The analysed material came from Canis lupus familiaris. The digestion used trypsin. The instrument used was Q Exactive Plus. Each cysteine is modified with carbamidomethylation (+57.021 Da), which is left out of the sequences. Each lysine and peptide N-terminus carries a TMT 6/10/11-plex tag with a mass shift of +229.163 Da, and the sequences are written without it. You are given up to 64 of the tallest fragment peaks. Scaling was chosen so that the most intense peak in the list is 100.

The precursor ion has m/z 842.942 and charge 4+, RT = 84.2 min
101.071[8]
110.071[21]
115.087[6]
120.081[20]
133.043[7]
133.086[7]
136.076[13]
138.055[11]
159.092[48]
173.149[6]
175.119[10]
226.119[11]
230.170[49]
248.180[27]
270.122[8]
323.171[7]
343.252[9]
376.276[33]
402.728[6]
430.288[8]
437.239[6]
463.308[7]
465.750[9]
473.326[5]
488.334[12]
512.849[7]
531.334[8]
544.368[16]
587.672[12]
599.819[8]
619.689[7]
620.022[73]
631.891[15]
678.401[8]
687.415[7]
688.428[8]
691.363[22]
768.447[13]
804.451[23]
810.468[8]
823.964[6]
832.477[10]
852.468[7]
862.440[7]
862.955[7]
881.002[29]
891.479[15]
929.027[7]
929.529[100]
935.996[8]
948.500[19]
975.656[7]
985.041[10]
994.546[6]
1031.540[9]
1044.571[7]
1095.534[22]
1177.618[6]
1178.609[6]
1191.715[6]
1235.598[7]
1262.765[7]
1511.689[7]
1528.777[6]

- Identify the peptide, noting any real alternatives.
  SITCISGM(ox)WTEPPQCIATDELKK
How sure: almost certain, 99%
Alternatives: nothing close

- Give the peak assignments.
  929.53 [y12(2+)], 620.02 [y12(3+)], 230.17 [intact tag], 159.09 [imm(W)], 376.28 [y1], 881.00 [y11(2+)], 804.45 [b5], 1095.53 [b8], 691.36 [b4], 948.50 [b7], 631.89 [y7(2+)], 891.48 [b6], 768.45 [y9(2+)], 488.33 [y4(2+)], 587.67 [y11(3+)], 226.12 [int PQ], 832.48 [y10(2+)], 985.04 [y13-H2O(2+)], 1031.54 [b8-CH4SO], 430.29 [b2], 531.33 [b3], 688.43 [y8(2+)], 101.07 [imm(Q)], 1511.69 [b11], 975.66 [y4], 323.17 [int PPQ], 1044.57 [y14(2+)], 1262.77 [y7], 133.04 [imm(C(cam))], 823.96 [y10-NH3(2+)]